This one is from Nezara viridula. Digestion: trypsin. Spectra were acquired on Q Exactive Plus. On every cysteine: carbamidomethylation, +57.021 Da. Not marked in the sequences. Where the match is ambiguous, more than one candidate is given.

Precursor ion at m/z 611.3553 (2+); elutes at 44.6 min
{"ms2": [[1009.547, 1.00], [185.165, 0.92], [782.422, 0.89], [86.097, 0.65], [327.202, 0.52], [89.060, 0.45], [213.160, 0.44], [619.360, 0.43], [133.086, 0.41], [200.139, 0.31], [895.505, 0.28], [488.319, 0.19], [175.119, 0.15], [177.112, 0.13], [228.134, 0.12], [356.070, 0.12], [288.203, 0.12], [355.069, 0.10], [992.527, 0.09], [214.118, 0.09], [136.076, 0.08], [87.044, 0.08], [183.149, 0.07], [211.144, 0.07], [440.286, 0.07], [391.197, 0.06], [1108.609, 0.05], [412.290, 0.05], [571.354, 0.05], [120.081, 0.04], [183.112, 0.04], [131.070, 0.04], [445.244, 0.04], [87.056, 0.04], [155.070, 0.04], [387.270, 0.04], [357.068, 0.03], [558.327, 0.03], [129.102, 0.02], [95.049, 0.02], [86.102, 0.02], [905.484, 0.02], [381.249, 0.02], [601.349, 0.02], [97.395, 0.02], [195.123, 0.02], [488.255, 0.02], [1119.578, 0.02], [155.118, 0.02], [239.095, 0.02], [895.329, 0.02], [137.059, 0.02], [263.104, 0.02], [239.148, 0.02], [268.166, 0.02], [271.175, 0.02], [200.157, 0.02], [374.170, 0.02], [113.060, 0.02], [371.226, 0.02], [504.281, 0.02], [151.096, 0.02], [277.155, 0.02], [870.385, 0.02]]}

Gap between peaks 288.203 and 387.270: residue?
The spacing comes out at 99.067. That corresponds to valine (V), residue mass 99.068.

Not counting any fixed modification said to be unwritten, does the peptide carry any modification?
None.

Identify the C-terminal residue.
R, arginine.

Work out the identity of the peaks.
175.119 y1 | 288.203 y2 | 387.270 y3 | 488.319 y4 | 619.360 y5 | 782.422 y6 | 895.505 y7 | 1009.547 y8 | 1108.609 y9 | 213.160 b2 | 327.202 b3 | 440.286 b4 | 271.175 y2-NH3 | 601.349 y5-H2O | 992.527 y8-NH3 | 185.165 a2 | 412.290 a4 | 200.139 NL-CO internal | 214.118 VN internal | 228.134 NL internal | 277.155 LY internal | 391.197 NLY internal | 86.097 imm L/I | 87.056 imm N | 136.076 imm Y

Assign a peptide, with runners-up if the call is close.
LVNLYMTVIR
Chance of being right: 0.99
Alternative assignments: -

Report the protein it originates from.
GOLD domain-containing protein (NEZAVI_LOCUS7324, A0A9P0H8H1), residues 122 to 131.